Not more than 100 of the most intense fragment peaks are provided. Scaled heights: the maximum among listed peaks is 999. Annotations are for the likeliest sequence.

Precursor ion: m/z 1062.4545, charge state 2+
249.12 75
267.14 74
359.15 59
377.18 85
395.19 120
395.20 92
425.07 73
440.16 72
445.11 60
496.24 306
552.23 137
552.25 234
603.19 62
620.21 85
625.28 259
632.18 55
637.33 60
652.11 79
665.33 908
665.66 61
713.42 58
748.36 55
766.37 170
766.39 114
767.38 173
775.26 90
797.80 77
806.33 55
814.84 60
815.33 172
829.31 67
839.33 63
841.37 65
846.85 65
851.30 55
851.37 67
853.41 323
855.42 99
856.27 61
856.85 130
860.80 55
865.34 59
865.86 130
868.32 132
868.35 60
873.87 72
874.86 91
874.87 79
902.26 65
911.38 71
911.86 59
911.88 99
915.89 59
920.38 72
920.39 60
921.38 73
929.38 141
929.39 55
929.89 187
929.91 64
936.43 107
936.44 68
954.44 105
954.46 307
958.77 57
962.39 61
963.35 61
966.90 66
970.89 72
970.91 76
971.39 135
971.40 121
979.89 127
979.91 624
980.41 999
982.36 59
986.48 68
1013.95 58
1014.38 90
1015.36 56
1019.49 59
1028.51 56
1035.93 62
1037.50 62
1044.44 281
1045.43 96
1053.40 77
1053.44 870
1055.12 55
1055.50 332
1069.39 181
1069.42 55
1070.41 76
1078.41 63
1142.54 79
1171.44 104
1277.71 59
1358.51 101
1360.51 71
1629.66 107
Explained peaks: {"y2": 267.14, "y3": 395.20, "y4": 496.24, "y5": 625.28, "y6": 868.32, "y7": 982.36, "y8": 1069.39, "y11": 1358.51, "b5": 552.25, "b6": 665.33, "b7": 766.37, "b8": 853.41, "b9": 954.46, "b10": 1055.50, "b11": 1142.54, "b14^2": 814.84, "b15^2": 865.34, "b16^2": 929.38, "b17^2": 979.91, "y2-H2O": 249.12, "y3-H2O": 377.18, "y6-NH3": 851.30, "b7-H2O": 748.36, "b9-H2O": 936.44, "b10-H2O": 1037.50, "b14-NH3^2": 806.33, "b15-NH3^2": 856.85, "b16-H2O^2": 920.38, "b17-H2O^2": 970.91, "b17-NH3^2": 971.39, "p-H2O^2": 1053.44, "internal ETQ": 359.15, "b16^2 iso1": 929.89, "b17-H2O^2 iso1": 971.40, "b17^2 iso1": 980.41}
Top candidate: HGDEIITSTTSNY(ph)ETQTF
Certainty: 90%
Could also be: none
Modified residues: phosphorylation on Y13 | Chemical formula: C87H131N22O38P | Theoretical neutral mass: 2122.8732 Da | Bonds covered: 13 of 17 | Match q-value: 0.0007 | Organism: Homo sapiens | Neutral mass: 2122.894 Da | Peptide ends: one end was not made by the enzyme | Residues whose order the peaks leave open: H1-I5

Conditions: Material from Homo sapiens was analysed. Sample details: strain: HEK293T; material: cell lysate; extract: TiO2 phosphopeptide enrichment. Protease used: trypsin.